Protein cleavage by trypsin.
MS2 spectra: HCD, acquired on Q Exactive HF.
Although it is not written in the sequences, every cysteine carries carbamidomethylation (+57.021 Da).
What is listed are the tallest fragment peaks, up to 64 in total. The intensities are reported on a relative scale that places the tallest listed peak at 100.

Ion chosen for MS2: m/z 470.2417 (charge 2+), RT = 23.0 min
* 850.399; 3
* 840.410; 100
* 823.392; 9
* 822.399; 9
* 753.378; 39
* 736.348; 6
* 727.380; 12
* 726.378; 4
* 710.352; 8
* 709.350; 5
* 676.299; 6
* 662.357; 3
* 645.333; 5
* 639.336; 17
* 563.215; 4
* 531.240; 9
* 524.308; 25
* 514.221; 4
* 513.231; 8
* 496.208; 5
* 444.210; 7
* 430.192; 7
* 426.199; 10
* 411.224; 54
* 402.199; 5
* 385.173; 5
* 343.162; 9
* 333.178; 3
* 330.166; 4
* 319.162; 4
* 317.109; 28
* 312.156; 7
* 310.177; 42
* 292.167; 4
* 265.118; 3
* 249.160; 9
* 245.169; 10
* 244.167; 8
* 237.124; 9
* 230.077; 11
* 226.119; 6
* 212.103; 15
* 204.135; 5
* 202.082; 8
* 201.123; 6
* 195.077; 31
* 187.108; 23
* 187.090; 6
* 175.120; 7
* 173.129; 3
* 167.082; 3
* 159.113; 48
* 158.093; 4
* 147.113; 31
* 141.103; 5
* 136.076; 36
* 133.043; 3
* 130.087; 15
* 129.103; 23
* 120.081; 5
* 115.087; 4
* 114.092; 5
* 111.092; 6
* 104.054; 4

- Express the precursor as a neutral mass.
  That works out to 938.469 Da: (m/z − 1.00728) × 2.

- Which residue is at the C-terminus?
  The residue is lysine (K).

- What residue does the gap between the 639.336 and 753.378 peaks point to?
  Peak-to-peak difference 114.042; matches asparagine (N), residue mass 114.043.

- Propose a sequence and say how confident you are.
  VSNDITYK
Match probability: 99%

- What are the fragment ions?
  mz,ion
129.103,y1-H2O
130.087,y1-NH3
136.076,Y immonium
147.113,y1
159.113,a2
187.108,b2
202.082,SN internal
230.077,ND internal
237.124,TY-CO internal
265.118,TY internal
292.167,y2-H2O
310.177,y2
312.156,DIT-H2O internal
317.109,SND internal
330.166,DIT internal
343.162,NDI internal
411.224,y3
430.192,SNDI internal
444.210,NDIT internal
524.308,y4
639.336,y5
736.348,y6-NH3
753.378,y6
822.399,y7-H2O
823.392,y7-NH3
840.410,y7

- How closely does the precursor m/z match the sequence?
  Calculated m/z 470.2427 implies an error of -2.2 ppm.

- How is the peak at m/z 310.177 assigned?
  m/z 310.177 represents y2, namely the last 2 residues (YK), charge 1+.

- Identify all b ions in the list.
  b2.

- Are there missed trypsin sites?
  Count: 0.